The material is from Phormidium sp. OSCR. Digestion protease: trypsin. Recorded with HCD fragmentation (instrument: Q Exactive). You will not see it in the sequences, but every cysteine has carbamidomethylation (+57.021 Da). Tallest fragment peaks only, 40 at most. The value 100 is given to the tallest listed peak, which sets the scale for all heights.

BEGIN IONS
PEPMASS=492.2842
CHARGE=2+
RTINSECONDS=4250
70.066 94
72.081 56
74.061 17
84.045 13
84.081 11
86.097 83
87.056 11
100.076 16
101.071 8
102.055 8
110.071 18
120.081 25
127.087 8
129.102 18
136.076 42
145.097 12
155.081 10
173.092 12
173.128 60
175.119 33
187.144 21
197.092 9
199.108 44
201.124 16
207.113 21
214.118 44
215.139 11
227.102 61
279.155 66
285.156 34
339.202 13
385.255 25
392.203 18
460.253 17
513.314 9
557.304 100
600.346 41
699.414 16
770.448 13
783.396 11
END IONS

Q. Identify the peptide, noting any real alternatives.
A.
1. VNAVSAGPIR - very high

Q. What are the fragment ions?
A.
| m/z | ion |
|---|---|
| 70.066 | imm. P |
| 72.081 | imm. V |
| 86.097 | imm. L/I |
| 87.056 | imm. N |
| 175.119 | y(1) |
| 197.092 | b(2)-17 |
| 214.118 | b(2) |
| 285.156 | b(3) |
| 339.202 | internal AGPI |
| 385.255 | y(3) |
| 513.314 | y(5) |
| 600.346 | y(6) |
| 699.414 | y(7) |
| 770.448 | y(8) |

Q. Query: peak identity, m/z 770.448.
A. That peak, m/z 770.448, is y(8): the last 8 residues (AVSAGPIR), charge 1+.

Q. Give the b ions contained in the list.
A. b2 and b3.

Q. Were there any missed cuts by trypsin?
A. None present.